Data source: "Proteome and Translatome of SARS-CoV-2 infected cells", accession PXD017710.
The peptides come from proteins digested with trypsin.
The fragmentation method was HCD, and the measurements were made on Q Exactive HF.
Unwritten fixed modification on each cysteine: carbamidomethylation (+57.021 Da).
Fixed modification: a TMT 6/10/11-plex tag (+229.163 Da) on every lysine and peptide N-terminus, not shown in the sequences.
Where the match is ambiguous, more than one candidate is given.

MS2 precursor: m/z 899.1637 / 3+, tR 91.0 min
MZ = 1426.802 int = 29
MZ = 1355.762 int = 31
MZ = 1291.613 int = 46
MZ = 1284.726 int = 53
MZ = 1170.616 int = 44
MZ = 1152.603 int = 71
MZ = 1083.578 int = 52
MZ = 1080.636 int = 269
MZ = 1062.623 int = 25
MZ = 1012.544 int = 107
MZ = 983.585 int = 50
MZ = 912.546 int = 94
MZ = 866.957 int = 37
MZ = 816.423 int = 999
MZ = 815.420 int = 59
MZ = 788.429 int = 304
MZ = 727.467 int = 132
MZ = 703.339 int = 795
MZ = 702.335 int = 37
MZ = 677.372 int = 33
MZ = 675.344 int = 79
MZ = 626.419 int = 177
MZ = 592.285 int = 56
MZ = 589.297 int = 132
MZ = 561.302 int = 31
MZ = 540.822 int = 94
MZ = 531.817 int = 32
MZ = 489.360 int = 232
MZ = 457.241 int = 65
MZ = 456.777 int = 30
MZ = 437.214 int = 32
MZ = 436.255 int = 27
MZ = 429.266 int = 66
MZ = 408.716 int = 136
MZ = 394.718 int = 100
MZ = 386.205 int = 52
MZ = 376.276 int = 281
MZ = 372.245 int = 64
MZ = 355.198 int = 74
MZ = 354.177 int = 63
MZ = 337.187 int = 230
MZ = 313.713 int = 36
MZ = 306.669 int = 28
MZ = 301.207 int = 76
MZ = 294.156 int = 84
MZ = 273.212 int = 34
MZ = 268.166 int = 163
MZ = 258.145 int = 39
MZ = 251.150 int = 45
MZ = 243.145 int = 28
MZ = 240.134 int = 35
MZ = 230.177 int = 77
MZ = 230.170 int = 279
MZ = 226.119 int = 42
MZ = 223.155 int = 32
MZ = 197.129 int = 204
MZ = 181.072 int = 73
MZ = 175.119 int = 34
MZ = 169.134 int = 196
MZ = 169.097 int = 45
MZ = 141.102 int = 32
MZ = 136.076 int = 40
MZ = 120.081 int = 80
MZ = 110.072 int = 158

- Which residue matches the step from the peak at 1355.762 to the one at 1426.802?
  Delta = 71.040; match: alanine (A) (residue mass 71.037).

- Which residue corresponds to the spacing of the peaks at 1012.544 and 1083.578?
  Between the peaks lies a gap of 71.034, matching alanine (A), for which the residue mass is 71.037.

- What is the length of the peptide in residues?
  Its length is 23 residues.

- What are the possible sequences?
  AAGCNIPVASVAAGFPAGQTHLK (0.99)

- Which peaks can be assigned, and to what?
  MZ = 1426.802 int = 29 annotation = y12
MZ = 1355.762 int = 31 annotation = y11
MZ = 1291.613 int = 46 annotation = unknown
MZ = 1284.726 int = 53 annotation = y10
MZ = 1170.616 int = 44 annotation = b10
MZ = 1152.603 int = 71 annotation = b10-H2O
MZ = 1083.578 int = 52 annotation = b9
MZ = 1080.636 int = 269 annotation = y8
MZ = 1062.623 int = 25 annotation = y8-H2O
MZ = 1012.544 int = 107 annotation = b8
MZ = 983.585 int = 50 annotation = y7
MZ = 912.546 int = 94 annotation = y6
MZ = 866.957 int = 37 annotation = unknown
MZ = 816.423 int = 999 annotation = b6
MZ = 815.420 int = 59 annotation = unknown
MZ = 788.429 int = 304 annotation = a6
MZ = 727.467 int = 132 annotation = y4
MZ = 703.339 int = 795 annotation = b5
MZ = 702.335 int = 37 annotation = unknown
MZ = 677.372 int = 33 annotation = unknown
MZ = 675.344 int = 79 annotation = a5
MZ = 626.419 int = 177 annotation = y3
MZ = 592.285 int = 56 annotation = int(PAGQTH)
MZ = 589.297 int = 132 annotation = b4
MZ = 561.302 int = 31 annotation = a4
MZ = 540.822 int = 94 annotation = y8(2+)
MZ = 531.817 int = 32 annotation = y8-H2O(2+)
MZ = 489.360 int = 232 annotation = y2
MZ = 457.241 int = 65 annotation = unknown
MZ = 456.777 int = 30 annotation = y6(2+)
MZ = 437.214 int = 32 annotation = unknown
MZ = 436.255 int = 27 annotation = unknown
MZ = 429.266 int = 66 annotation = b3
MZ = 408.716 int = 136 annotation = unknown
MZ = 394.718 int = 100 annotation = unknown
MZ = 386.205 int = 52 annotation = unknown
MZ = 376.276 int = 281 annotation = y1
MZ = 372.245 int = 64 annotation = b2
MZ = 355.198 int = 74 annotation = int(PVAS)
MZ = 354.177 int = 63 annotation = int(PAGQ)
MZ = 337.187 int = 230 annotation = unknown
MZ = 313.713 int = 36 annotation = y3(2+)
MZ = 306.669 int = 28 annotation = unknown
MZ = 301.207 int = 76 annotation = b1
MZ = 294.156 int = 84 annotation = unknown
MZ = 273.212 int = 34 annotation = a1
MZ = 268.166 int = 163 annotation = int(PVA)
MZ = 258.145 int = 39 annotation = int(VAS)
MZ = 251.150 int = 45 annotation = int(HL)
MZ = 243.145 int = 28 annotation = unknown
MZ = 240.134 int = 35 annotation = int(VAS-H2O)
MZ = 230.177 int = 77 annotation = unknown
MZ = 230.170 int = 279 annotation = whole tag
MZ = 226.119 int = 42 annotation = int(PAG)
MZ = 223.155 int = 32 annotation = int(HL-CO)
MZ = 197.129 int = 204 annotation = int(PV)
MZ = 181.072 int = 73 annotation = unknown
MZ = 175.119 int = 34 annotation = unknown
MZ = 169.134 int = 196 annotation = int(PV-CO)
MZ = 169.097 int = 45 annotation = int(PA)
MZ = 141.102 int = 32 annotation = int(PA-CO)
MZ = 136.076 int = 40 annotation = unknown
MZ = 120.081 int = 80 annotation = immonium F
MZ = 110.072 int = 158 annotation = immonium H

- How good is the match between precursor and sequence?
  The m/z calculates to 899.1633, so the error is +0.4 ppm.

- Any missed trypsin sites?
  Missed sites: 0.

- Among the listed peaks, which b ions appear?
  b1, b2, b3, b4, b5, b6, b8, b9 and b10.